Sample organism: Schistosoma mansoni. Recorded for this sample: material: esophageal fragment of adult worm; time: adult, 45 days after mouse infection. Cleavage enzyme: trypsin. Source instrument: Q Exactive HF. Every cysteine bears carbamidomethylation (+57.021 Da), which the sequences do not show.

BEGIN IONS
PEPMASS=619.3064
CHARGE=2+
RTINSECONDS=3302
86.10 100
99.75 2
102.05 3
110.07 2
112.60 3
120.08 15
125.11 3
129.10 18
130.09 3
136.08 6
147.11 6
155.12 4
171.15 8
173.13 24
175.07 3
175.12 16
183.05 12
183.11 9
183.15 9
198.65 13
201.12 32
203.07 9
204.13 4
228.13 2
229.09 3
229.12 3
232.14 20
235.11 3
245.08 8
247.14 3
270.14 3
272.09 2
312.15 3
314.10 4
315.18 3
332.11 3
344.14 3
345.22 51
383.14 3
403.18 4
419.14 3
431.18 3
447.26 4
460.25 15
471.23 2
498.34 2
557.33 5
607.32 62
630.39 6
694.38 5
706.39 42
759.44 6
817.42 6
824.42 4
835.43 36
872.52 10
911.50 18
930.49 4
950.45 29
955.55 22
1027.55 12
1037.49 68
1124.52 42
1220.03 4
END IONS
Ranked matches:
  LSSDEVFDIGR	0.99
Modifications: none | Share of listed intensity explained: 74% | Precursor neutral mass: 1236.598 Da | Stretches of unproven order: none
Labelled peaks: 86.10 imm. L/I, 1037.49 y9, 607.32 y5, 345.22 y3, 706.39 y6, 1124.52 y10, 835.43 y7, 201.12 b2, 950.45 y8, 173.13 a2, 232.14 y2, 175.12 y1, 120.08 imm. F, 460.25 y4, 203.07 internal-SD, 183.11 b2-H2O, 245.08 internal-DE, 817.42 y7-H2O, 403.18 b4, 314.10 internal-SDE-H2O, 344.14 internal-DEV, 270.14 b3-H2O, 332.11 internal-SDE, 419.14 internal-SSDE, 102.05 imm. E, 229.12 internal-EV, 175.07 internal-SS, 247.14 internal-VF, 431.18 internal-SDEV